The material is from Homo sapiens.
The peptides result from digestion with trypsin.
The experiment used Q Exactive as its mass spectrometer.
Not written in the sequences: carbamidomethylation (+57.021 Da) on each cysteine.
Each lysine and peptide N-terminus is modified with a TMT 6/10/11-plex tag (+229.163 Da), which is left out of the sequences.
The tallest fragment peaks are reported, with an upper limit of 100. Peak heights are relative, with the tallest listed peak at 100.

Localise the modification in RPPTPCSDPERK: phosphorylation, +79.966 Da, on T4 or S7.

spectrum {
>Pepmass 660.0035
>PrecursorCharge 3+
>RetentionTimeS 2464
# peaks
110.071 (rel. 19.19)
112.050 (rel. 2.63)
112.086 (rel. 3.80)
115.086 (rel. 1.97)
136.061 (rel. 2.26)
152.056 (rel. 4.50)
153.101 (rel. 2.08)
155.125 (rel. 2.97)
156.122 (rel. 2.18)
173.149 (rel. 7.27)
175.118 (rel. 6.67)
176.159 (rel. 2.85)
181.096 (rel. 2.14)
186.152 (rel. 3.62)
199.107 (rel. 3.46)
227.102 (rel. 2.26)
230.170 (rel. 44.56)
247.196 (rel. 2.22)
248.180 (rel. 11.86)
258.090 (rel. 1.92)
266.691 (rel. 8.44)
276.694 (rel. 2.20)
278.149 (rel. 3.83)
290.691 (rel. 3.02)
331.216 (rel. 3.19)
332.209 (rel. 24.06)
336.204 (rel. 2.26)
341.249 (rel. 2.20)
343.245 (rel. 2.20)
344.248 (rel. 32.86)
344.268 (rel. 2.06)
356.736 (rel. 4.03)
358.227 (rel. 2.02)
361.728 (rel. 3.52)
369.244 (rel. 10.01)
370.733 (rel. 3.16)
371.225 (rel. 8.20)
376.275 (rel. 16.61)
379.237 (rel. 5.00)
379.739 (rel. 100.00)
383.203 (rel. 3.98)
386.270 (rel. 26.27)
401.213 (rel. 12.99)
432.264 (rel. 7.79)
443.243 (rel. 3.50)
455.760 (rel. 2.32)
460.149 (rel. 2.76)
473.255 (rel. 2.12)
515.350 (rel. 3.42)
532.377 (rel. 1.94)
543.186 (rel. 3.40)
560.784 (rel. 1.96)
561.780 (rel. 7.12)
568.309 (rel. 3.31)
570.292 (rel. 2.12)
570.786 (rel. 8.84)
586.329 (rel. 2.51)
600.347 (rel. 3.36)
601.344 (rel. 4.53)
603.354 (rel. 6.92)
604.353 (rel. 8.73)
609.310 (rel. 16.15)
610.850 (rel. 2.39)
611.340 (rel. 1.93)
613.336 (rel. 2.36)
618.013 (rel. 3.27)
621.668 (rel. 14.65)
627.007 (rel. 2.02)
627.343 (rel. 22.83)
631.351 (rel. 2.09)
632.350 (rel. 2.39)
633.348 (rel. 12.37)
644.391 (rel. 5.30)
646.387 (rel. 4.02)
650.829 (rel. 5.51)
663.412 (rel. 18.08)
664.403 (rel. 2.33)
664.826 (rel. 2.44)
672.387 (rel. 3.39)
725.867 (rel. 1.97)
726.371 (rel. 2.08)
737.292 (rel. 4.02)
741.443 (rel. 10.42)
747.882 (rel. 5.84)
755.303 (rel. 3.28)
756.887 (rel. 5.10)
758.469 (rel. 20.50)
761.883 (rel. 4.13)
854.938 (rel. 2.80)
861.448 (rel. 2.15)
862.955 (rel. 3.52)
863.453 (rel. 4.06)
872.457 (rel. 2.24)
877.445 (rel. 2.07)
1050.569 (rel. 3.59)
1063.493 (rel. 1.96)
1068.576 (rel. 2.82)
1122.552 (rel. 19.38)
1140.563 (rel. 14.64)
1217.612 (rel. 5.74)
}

The site that agrees with y7 2+ at 560.784, y8 2+ at 609.310 and y8 at 1217.612 is T4 and not S7. Localized to T4: RPPT(ph)PCSDPERK.

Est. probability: 0.99
Peak labels: 376.275 is y1, 532.377 is y2, 266.691 is y2 2+, 331.216 is y3 2+, 758.469 is y4, 379.739 is y4 2+, 560.784 is y7 2+, 1217.612 is y8, 609.310 is y8 2+, 386.270 is b1, 290.691 is b3 2+, 515.350 is y2-NH3, 644.391 is y3-NH3, 741.443 is y4-NH3, 370.733 is y4-H2O 2+, 371.225 is y4-NH3 2+, 650.829 is y9-H3PO4 2+, 747.882 is y11-H3PO4 2+, 663.412 is b4-H3PO4, 332.209 is b4-H3PO4 2+, 1122.552 is b8-H3PO4, 561.780 is b8-H3PO4 2+, 627.343 is p-H3PO4 3+, 199.107 is PE-CO internal, 227.102 is PE internal, 258.090 is PC internal, 383.203 is PER internal, 460.149 is PCSD internal, 112.086 is imm. R-NH3, 230.170 is whole tag